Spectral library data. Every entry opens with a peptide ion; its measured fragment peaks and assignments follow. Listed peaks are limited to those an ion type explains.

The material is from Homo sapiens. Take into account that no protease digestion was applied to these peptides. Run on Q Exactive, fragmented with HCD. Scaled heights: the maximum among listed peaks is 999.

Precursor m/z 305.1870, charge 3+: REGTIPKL
70.066	189	imm(P)
74.061	72	imm(T)
84.081	138	imm(K-NH3)
86.097	999	imm(L/I)
179.129	73	y3++
260.197	121	y2
286.149	54	b2
343.171	58	b3
357.249	375	y3
416.225	112	a4
426.210	138	b4-H2O
444.220	423	b4
ID confidence: confident, 99%

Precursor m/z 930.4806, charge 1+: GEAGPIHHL
70.066	50	imm(P)
110.072	89	imm(H)
269.161	259	y2
275.125	222	int HH
388.209	42	y3-H2O
406.220	630	y3
497.270	58	a6
525.267	89	b6
616.356	151	y5
634.331	447	a7
644.313	60	b7-H2O
662.325	999	b7
673.378	217	y6
744.416	357	y7
771.390	267	a8
781.378	49	b8-H2O
799.384	603	b8
ID confidence: confident, 99%